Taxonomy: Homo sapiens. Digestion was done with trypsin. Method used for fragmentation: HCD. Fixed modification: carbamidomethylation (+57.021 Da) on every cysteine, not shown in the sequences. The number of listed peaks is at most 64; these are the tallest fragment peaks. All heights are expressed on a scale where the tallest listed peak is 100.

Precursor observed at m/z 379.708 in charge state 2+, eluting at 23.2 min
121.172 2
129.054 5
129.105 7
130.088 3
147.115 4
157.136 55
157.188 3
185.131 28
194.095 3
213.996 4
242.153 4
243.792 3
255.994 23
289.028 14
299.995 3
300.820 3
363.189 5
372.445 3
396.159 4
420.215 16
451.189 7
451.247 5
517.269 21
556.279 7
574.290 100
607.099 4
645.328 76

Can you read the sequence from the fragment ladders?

Precursor m/z 379.708, charge 2+, neutral mass 757.401 Da.

y-ion ladder, read starting at the C-terminus, from H2O plus a proton (19.018):
y1 147.115: +128.097 = K
y3 363.189: +216.074 = a gap that may be D + T, or E + S (this step gives no order)
y4 420.215: +57.026 = G
y5 517.269: +97.054 = P
y6 574.290: +57.021 = G
y7 645.328: +71.038 = A
From the last y ion to the whole peptide (MH+): 113.08 = L/I

b ladder from the N-terminus, baseline proton = 1.007:
b2 185.131: +184.124 = a gap that may be A + L/I (this step gives no order)
b3 242.153: +57.022 = G

Sequence with mass gaps: LAGPG{216.074}K. Each L may be isoleucine.

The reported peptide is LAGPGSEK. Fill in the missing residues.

216.074 Da is SE, whose residues add up to 216.075.
Its calculated mass is 757.397 Da, and the precursor gives 757.401.

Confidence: confident
What each peak is: y6+ = 574.290; y7+ = 645.328; a2+ = 157.136; b2+ = 185.131; y5+ = 517.269; y4+ = 420.215; y1-H2O+ = 129.105; y6-H2O+ = 556.279; y3+ = 363.189; b3+ = 242.153; y1+ = 147.115; y1-NH3+ = 130.088